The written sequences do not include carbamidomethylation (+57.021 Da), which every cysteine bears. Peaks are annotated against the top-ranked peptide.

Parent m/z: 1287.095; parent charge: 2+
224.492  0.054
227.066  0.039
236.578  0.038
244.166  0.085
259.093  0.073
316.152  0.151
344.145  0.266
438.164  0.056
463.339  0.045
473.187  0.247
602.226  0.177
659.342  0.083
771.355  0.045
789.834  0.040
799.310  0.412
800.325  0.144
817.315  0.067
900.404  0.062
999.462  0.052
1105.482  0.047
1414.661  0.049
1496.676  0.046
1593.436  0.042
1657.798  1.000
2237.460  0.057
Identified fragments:
ion	m/z
y2 +PK	244.166
y7	659.342
y16	1657.798
b3 +(ac)-SDV	344.145
b4 +E	473.187
b5 +E	602.226
b7 +NT	817.315
y14-H2O	1414.661
b2-H2O	227.066
b7-H2O	799.310
a3	316.152
internal-EE	259.093
Top candidate: (ac)-SDVEENTVPQTSEEVEVSADAAPK
Certainty: 90%
Runners-up: nothing close
PTMs: acetylation on the N-terminus
Chemical formula: C106H169N27O47
Calculated mass: 2572.1664 Da
Intensity explained: 78%
Bonds covered: 7 of 23
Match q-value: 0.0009
Source protein: 40S ribosomal protein S12 (SMACR_02194, A0A8S8ZUY9)
Residues: 2-25
Neutral mass: 2572.175 Da

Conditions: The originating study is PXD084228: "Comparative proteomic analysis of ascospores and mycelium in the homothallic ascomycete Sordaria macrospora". Material from Sordaria macrospora was analysed. Sample details: genotype: wild type; medium: SWG medium. The protein sample was treated with trypsin for digestion. Acquisition details: instrument Q Exactive HF, fragmentation HCD.